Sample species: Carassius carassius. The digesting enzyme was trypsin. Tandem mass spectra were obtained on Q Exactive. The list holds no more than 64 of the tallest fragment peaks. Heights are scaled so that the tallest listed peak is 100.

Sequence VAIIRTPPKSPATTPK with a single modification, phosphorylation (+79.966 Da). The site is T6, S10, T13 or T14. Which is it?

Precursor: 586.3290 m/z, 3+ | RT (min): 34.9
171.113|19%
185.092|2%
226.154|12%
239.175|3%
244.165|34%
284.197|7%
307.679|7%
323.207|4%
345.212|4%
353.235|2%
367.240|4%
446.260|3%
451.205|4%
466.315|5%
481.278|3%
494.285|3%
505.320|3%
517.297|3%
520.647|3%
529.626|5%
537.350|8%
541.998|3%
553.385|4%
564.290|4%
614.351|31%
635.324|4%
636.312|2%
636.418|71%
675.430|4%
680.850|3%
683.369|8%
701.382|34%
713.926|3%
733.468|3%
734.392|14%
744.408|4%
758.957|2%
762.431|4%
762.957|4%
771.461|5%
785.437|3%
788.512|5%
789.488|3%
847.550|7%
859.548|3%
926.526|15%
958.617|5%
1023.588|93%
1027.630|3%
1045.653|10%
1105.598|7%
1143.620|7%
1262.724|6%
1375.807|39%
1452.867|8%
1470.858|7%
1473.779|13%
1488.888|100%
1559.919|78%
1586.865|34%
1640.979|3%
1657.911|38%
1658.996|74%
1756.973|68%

T6 fits y7 at 701.382, y9 at 926.526 and y10 at 1023.588; the alternative, S10, fails to. Evidence: y6 at 614.351, y7 at 701.382 and y10 at 1023.588. Fits T6. Does not fit T13. Placement on T6 fits y6 at 614.351, y7 at 701.382 and y10 at 1023.588; placement on T14 does not. Site: T6. Peptide: VAIIRT(ph)PPKSPATTPK.

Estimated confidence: 0.99
Peak annotations: 171.113 = b2, 185.092 = int(SP), 226.154 = y2-H2O, 244.165 = y2, 284.197 = b3, 307.679 = y6++, 323.207 = int(PPK), 345.212 = y3, 367.240 = b7-H3PO4++, 446.260 = y4, 451.205 = int(IRT(ph)), 481.278 = int(PKSPA), 517.297 = y5, 529.626 = y14+++, 553.385 = b5, 564.290 = int(IIRT(ph)), 614.351 = y6, 636.418 = b6-H3PO4, 680.850 = y12++, 683.369 = y7-H2O, 701.382 = y7, 733.468 = b7-H3PO4, 734.392 = b6, 926.526 = y9, 958.617 = b9-H3PO4, 1023.588 = y10, 1045.653 = b10-H3PO4, 1143.620 = b10, 1262.724 = y12-H3PO4, 1375.807 = y13-H3PO4, 1473.779 = y13, 1488.888 = y14-H3PO4, 1559.919 = y15-H3PO4, 1586.865 = y14, 1657.911 = y15, 1756.973 = parent